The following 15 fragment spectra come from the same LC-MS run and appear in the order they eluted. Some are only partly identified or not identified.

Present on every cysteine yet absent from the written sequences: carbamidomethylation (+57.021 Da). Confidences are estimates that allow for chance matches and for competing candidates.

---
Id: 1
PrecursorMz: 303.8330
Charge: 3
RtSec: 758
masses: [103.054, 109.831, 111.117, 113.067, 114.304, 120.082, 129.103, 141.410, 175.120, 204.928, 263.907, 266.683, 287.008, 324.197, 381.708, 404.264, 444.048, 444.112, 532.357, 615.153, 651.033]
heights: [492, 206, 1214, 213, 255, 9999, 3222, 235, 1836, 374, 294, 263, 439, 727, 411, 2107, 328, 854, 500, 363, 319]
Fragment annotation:
m/z 120.082: F immonium
m/z 404.264: y3
m/z 175.120: y1
m/z 324.197: y5²⁺
m/z 532.357: y4
m/z 381.708: y6²⁺
m/z 266.683: y4²⁺
Sequence: FDDKTKR (95%)
Share of listed intensity explained: 64% | Backbone bonds with an ion: 5 of 6

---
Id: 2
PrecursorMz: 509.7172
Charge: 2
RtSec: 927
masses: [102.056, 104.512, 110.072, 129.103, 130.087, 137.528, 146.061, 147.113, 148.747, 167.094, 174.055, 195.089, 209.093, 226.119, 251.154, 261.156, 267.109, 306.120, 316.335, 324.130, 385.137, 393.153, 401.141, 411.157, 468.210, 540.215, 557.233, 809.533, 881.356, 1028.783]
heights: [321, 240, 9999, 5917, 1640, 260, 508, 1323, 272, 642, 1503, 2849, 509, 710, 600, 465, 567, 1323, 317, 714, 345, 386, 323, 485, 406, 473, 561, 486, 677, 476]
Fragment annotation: no ion series assigned
Sequence: no peptide assigned

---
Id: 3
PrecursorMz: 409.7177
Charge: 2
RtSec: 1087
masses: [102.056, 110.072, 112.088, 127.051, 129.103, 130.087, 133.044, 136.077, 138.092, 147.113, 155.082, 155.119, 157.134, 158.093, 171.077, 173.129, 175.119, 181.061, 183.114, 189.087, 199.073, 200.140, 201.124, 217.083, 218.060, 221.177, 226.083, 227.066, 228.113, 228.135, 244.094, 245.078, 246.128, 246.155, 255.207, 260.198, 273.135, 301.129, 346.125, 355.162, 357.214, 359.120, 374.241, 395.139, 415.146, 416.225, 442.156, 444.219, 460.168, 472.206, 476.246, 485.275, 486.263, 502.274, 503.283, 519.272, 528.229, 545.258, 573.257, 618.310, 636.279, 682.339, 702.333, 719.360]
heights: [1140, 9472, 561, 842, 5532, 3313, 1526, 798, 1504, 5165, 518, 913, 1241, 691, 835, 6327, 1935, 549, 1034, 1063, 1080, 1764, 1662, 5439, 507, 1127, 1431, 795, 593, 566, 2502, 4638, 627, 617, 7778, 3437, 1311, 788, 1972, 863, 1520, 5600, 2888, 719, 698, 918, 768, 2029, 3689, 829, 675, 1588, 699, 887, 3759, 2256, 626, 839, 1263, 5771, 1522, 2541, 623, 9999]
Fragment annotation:
m/z 719.360: y6
m/z 173.129: a2
m/z 618.310: y5
m/z 359.120: DEN internal
m/z 129.103: y1-H2O
m/z 147.113: y1
m/z 503.283: y4
m/z 460.168: TDEN internal
m/z 260.198: y2
m/z 130.087: y1-NH3
m/z 374.241: y3
m/z 346.125: TDE internal
m/z 201.124: b2
m/z 485.275: y4-H2O
m/z 357.214: y3-NH3
m/z 102.056: E immonium
m/z 183.114: b2-H2O
m/z 472.206: DENL internal
m/z 702.333: y6-NH3
Sequence: VTDENLK (98%)
Share of listed intensity explained: 48% | Backbone bonds with an ion: 6 of 6

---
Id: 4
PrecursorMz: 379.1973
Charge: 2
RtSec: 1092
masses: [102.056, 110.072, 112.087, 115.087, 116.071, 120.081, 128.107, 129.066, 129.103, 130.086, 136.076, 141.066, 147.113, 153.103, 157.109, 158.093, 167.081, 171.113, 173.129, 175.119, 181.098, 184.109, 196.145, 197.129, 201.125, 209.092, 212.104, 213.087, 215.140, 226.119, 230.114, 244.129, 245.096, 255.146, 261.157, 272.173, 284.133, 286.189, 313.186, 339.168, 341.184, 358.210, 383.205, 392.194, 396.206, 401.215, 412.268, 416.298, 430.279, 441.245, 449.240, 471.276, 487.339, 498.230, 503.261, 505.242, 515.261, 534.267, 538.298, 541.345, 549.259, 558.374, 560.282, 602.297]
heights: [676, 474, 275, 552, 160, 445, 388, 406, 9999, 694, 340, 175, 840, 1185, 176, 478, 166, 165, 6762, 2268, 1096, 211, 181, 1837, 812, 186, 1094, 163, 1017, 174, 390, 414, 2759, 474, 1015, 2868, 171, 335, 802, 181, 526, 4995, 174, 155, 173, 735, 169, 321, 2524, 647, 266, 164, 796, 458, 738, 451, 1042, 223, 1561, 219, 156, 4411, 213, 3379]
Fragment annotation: no ion series assigned
Sequence: not identified

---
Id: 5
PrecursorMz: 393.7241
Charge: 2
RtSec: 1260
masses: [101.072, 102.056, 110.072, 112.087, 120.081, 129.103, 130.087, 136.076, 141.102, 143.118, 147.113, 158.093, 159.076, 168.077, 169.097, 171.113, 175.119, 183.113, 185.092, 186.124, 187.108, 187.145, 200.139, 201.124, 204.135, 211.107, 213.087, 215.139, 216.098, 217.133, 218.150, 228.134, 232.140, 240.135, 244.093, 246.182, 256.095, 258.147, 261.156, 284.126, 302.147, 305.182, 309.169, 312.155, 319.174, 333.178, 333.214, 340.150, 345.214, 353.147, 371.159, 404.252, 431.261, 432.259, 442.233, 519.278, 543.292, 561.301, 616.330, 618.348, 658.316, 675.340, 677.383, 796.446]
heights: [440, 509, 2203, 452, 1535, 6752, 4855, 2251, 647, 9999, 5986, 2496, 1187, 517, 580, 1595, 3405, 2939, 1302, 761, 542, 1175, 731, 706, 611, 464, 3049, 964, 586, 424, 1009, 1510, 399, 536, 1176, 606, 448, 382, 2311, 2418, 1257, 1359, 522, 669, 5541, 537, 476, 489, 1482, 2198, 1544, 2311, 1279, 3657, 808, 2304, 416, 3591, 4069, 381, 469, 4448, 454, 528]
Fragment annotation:
m/z 143.118: a2
m/z 129.103: y1-H2O
m/z 147.113: y1
m/z 130.087: y1-NH3
m/z 616.330: y6
m/z 284.126: PDA internal
m/z 404.252: y4
m/z 519.278: y5
m/z 171.113: b2
m/z 371.159: PDAS internal
m/z 312.155: VPD internal
m/z 246.182: y2
m/z 240.135: ASV-H2O internal
m/z 333.214: y3
m/z 258.147: ASV internal
Sequence: AVPDASVK (95%)
Share of listed intensity explained: 40% | Backbone bonds with an ion: 6 of 7 | Protein: Oxidoreductase (HMPREF9195_00284, A0AA87NU73) | Protein positions: 51-58
Probably co-isolated: INEISGR (2+, m/z 394.72): y1 175.119, b2 228.134, y2 232.140, y3 319.174, y4 432.259, y5 561.301, y6 675.340

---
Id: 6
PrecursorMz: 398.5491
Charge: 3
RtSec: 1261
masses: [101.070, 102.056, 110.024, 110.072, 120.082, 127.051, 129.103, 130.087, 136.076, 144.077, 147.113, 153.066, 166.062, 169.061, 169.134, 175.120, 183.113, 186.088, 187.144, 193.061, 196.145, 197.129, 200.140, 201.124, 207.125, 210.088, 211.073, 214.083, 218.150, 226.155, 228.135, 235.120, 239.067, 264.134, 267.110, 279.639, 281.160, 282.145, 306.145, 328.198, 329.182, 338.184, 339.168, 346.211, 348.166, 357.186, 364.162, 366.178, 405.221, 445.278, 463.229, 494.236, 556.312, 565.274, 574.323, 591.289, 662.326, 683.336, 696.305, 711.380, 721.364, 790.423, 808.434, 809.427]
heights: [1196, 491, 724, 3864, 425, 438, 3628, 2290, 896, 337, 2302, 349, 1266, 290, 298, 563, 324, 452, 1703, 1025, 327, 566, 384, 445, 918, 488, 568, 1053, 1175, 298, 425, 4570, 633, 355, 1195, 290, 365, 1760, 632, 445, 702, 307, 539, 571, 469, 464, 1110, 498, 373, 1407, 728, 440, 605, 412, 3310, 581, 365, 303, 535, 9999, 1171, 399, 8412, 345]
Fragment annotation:
m/z 711.380: y6
m/z 808.434: y7
m/z 235.120: PH internal
m/z 110.072: H immonium
m/z 129.103: y1-H2O
m/z 574.323: y5
m/z 147.113: y1
m/z 130.087: y1-NH3
m/z 445.278: y4
m/z 101.070: Q immonium
m/z 267.110: HE internal
m/z 218.150: y2
m/z 364.162: PHE internal
m/z 207.125: PH-CO internal
m/z 463.229: PHEV internal
m/z 329.182: y3-NH3
m/z 556.312: y5-H2O
m/z 591.289: PHEVQ internal
m/z 346.211: y3
m/z 366.178: b7-H2O²⁺
m/z 102.056: E immonium
m/z 201.124: y2-NH3
m/z 328.198: y3-H2O
m/z 494.236: HEVQ internal
m/z 228.135: VQ internal
m/z 790.423: y7-H2O
m/z 200.140: y2-H2O
m/z 662.326: PHEVQA internal
m/z 144.077: a2
Sequence: NGTIPHEVQAK (99%)
Share of listed intensity explained: 72% | Backbone bonds with an ion: 7 of 10 | Protein: Small ribosomal subunit protein uS5 (rpsE, A0AA87NSF2) | Protein positions: 85-95

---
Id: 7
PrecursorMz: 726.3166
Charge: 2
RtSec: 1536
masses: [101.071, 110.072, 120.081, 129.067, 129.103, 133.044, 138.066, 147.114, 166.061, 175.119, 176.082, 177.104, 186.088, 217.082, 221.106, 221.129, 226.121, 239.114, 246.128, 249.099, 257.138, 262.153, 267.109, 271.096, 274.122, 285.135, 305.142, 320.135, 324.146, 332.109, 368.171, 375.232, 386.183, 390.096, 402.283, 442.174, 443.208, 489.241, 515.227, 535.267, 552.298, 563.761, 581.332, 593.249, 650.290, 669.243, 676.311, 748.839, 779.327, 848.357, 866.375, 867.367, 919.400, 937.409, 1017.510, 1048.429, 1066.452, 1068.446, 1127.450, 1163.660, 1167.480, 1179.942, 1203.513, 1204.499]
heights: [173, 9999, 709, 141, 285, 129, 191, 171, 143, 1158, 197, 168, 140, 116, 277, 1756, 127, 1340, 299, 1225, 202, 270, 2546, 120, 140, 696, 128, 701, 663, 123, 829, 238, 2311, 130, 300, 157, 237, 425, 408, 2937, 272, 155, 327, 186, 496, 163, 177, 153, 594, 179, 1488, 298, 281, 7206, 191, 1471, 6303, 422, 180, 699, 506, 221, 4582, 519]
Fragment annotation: no ion series assigned
Sequence: no reliable match

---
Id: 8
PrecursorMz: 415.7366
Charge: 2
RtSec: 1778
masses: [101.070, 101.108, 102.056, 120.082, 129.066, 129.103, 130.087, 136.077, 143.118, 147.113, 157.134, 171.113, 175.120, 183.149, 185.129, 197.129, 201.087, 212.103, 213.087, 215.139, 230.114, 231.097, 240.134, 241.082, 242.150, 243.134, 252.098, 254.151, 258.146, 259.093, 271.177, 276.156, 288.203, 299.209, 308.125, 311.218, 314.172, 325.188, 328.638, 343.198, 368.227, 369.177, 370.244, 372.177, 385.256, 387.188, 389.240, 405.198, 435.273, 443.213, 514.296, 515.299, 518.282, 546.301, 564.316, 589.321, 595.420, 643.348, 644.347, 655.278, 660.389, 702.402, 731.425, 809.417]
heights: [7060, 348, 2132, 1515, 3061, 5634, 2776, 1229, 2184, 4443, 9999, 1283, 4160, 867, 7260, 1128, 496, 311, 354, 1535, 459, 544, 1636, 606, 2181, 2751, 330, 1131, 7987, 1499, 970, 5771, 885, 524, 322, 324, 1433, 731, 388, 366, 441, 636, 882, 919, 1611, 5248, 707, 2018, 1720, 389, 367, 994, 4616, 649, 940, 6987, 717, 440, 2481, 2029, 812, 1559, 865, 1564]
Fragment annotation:
m/z 258.146: y2-H2O
m/z 101.070: a1
m/z 589.321: y5
m/z 276.156: y2
m/z 129.103: y1-H2O
m/z 147.113: y1
m/z 130.087: y1-NH3
m/z 242.150: b2
m/z 102.056: E immonium
m/z 702.402: y6
m/z 101.108: K immonium
Sequence: QLDVVEK (35%); or other (65%)
Probably co-isolated: ALEEPIR (2+, m/z 414.24): y1 175.120, b2 185.129, y2 288.203, b3 314.172, y3 385.256, b4 443.213, y4 514.296

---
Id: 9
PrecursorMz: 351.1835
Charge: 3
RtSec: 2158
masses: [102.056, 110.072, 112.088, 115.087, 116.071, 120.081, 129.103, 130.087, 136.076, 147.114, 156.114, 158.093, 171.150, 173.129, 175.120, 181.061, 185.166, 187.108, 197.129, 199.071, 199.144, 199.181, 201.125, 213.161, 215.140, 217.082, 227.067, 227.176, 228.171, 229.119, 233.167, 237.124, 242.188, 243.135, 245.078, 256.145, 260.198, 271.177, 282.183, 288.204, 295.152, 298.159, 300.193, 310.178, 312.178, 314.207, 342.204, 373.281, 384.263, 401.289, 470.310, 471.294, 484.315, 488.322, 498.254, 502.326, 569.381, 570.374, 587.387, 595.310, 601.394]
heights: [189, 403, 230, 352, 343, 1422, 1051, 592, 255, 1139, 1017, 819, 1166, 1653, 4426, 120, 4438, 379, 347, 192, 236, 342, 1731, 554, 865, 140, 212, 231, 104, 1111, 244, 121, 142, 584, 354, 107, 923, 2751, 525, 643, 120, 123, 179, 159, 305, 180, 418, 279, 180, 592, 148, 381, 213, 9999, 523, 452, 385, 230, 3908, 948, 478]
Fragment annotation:
m/z 175.120: y1
m/z 595.310: y4
m/z 215.140: a2
m/z 158.093: y1-NH3
m/z 243.135: b2
m/z 498.254: y3
m/z 110.072: H immonium
m/z 312.178: y2
m/z 112.088: R-NH3 immonium
m/z 102.056: E immonium
m/z 298.159: y4²⁺
m/z 295.152: y2-NH3
Sequence: IEDVPWHR (80%); or other (20%)

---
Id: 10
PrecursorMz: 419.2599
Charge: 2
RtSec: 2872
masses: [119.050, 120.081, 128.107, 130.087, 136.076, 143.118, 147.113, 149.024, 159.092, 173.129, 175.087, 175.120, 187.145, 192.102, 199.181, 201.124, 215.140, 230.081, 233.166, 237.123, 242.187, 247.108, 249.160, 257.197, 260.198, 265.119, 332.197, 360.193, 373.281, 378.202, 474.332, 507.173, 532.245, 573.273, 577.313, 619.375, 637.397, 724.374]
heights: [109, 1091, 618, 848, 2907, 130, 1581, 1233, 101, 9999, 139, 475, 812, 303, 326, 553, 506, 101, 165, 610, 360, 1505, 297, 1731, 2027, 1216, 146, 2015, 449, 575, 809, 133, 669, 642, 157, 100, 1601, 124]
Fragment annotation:
m/z 173.129: a2
m/z 136.076: Y immonium
m/z 260.198: y2
m/z 360.193: LYT-H2O internal
m/z 637.397: y5
m/z 147.113: y1
m/z 247.108: YT-H2O internal
m/z 265.119: YT internal
m/z 130.087: y1-NH3
m/z 187.145: TI-CO internal
m/z 474.332: y4
m/z 237.123: YT-CO internal
m/z 378.202: LYT internal
m/z 201.124: b2
m/z 215.140: TI internal
m/z 373.281: y3
m/z 242.187: y2-H2O
m/z 619.375: y5-H2O
Sequence: SLYTILK (90%)
Share of listed intensity explained: 77% | Backbone bonds with an ion: 5 of 6 | Protein: Lipoprotein (HMPREF9195_02027, A0AA87TE57) | Protein positions: 51-57

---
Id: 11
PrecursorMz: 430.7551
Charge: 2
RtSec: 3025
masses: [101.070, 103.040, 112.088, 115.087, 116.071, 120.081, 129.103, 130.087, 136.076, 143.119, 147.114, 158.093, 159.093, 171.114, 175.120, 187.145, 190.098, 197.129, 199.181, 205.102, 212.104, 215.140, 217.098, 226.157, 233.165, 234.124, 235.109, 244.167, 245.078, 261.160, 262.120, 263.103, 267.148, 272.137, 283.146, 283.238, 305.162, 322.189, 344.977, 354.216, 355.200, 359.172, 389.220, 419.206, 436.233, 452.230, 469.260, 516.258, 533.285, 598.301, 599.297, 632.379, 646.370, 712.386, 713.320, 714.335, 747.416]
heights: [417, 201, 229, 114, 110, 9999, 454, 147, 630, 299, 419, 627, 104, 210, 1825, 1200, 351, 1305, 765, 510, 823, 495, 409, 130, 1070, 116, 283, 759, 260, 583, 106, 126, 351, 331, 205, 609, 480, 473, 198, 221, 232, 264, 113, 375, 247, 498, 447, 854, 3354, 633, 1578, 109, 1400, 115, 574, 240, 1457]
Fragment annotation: no ion series assigned
Sequence: none found

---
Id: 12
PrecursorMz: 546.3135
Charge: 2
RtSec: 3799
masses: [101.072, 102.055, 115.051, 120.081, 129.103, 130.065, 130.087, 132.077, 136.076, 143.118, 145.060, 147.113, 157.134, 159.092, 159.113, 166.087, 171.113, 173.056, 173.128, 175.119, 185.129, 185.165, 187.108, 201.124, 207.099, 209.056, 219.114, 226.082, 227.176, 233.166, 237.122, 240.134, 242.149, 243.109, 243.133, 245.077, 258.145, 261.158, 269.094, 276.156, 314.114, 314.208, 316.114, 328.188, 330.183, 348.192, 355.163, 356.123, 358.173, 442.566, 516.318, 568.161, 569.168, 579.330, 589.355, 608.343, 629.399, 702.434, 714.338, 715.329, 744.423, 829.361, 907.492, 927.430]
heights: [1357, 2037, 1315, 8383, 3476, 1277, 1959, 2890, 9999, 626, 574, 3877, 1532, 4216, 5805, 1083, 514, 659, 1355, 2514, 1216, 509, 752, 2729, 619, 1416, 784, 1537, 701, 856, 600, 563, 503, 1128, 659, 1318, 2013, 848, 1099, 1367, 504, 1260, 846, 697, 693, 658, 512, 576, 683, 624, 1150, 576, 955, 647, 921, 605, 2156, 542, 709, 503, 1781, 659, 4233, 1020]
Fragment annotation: no ion series assigned
Sequence: unknown

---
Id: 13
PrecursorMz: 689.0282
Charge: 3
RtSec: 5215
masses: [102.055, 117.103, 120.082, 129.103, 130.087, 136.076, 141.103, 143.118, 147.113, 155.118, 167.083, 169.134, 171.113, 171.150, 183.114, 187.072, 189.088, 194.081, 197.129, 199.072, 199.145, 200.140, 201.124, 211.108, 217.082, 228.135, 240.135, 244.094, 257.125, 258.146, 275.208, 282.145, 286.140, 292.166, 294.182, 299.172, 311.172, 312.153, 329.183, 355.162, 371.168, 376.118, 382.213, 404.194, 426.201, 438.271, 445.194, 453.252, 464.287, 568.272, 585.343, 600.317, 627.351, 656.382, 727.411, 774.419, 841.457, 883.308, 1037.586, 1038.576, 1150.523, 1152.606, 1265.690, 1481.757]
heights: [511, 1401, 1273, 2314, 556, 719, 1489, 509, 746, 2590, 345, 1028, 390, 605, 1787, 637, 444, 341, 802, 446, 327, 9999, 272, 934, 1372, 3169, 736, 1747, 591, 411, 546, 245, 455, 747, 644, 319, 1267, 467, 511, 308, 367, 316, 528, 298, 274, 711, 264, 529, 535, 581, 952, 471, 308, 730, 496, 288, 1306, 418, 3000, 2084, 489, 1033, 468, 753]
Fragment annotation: no ion series assigned
Sequence: no peptide assigned

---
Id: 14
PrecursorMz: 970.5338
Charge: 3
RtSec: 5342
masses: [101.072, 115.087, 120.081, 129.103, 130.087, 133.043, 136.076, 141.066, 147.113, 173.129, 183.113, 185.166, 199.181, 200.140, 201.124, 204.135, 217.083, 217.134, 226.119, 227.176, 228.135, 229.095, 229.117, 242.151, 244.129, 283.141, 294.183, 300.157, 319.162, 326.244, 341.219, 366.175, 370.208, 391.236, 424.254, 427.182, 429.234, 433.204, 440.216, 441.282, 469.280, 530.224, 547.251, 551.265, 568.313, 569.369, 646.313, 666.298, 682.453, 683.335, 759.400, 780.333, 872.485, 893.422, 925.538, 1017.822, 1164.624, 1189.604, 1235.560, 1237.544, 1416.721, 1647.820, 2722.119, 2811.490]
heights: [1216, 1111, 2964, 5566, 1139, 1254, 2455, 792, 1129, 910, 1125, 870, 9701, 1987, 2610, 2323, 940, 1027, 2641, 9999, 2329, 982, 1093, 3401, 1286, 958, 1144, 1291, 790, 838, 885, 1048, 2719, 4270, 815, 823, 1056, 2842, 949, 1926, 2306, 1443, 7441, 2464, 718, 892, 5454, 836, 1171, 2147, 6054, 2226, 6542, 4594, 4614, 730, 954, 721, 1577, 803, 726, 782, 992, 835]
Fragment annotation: no ion series assigned
Sequence: no peptide assigned
Part of the spectrum fits: ILVDKINEPQGTAIDIDTVLLVNNDGK (3+, m/z 969.87): y1 147.113, y2 204.135, b2 227.176, y3 319.162, b3 326.244, y4 433.204, y5 547.251, b5 569.369, y6 646.313, b6 682.453, y7 759.400, y8 872.485, b8 925.538

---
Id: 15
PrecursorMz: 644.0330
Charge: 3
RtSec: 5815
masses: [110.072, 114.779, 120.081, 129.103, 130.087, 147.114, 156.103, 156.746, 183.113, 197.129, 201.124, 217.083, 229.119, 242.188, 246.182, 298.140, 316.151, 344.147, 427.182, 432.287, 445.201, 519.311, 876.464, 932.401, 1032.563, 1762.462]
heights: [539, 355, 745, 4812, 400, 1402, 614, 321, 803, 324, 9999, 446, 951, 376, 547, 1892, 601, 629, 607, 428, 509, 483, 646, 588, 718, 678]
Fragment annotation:
m/z 201.124: a2
m/z 129.103: y1-H2O
m/z 147.114: y1
m/z 229.119: b2
m/z 1032.563: y10
m/z 876.464: y8
m/z 344.147: b3
m/z 427.182: b4-H2O
m/z 316.151: a3
m/z 246.182: y2
m/z 519.311: y5
m/z 217.083: DT internal
m/z 432.287: y4
m/z 130.087: y1-NH3
m/z 242.188: LK internal
Sequence: DLDTVLKLGVDEISSVVK (99%)
Share of listed intensity explained: 76% | Backbone bonds with an ion: 8 of 17 | Protein: PpiC domain-containing protein (HMPREF9195_01846, A0AA87TEE2) | Protein positions: 292-309

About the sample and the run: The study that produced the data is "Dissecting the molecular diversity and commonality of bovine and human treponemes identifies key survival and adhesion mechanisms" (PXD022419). The sample: organism: Treponema sp. T19; material: cell pellet. The digesting enzyme was trypsin. Spectrometer: Q Exactive.